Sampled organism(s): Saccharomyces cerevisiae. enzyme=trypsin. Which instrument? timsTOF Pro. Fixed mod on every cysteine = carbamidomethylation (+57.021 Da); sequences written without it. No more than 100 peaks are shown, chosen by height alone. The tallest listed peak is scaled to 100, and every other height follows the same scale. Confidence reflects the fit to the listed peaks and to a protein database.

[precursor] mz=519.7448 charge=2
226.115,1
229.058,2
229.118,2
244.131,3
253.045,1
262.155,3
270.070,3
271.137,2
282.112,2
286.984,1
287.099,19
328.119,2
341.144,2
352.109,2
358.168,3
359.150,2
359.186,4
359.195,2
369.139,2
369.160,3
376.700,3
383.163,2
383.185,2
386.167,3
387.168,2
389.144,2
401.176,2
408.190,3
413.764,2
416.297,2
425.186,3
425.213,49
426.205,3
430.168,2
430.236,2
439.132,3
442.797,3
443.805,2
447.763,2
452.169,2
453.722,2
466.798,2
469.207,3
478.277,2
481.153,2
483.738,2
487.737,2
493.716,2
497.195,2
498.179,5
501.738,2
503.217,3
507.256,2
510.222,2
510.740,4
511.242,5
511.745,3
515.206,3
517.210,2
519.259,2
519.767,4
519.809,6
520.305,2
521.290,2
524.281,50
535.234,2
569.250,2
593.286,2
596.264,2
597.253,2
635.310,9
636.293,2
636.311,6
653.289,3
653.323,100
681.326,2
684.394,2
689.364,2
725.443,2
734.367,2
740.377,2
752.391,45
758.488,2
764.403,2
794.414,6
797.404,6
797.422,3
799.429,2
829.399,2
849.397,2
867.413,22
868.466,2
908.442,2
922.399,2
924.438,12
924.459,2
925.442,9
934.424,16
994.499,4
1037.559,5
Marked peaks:
mz,ion
425.213,y3
524.281,y4
653.323,y5
752.391,y6
376.700,y6++
867.413,y7
924.438,y8
287.099,b3
386.167,b4
515.206,b5
408.190,y3-NH3
507.256,y4-NH3
635.310,y5-H2O
636.293,y5-NH3
849.397,y7-H2O
453.722,y8-H2O++
270.070,b3-NH3
369.139,b4-NH3
497.195,b5-H2O
498.179,b5-NH3
596.264,b6-H2O
597.253,b6-NH3
510.740,prec-H2O++
229.118,internal VE
511.242,prec-H2O++ iso1
511.745,prec-H2O++ iso2
636.311,y5-H2O iso1
925.442,y8 iso1
Rank 1: NGDVEVYSR (99%)
PTMs: none
Theoretical neutral mass: 1037.4778 Da
Error: -2.6 ppm
Matched intensity: 67%
Bonds covered: 6 of 8
Taxon: Saccharomyces cerevisiae
Observed mass: 1037.475 Da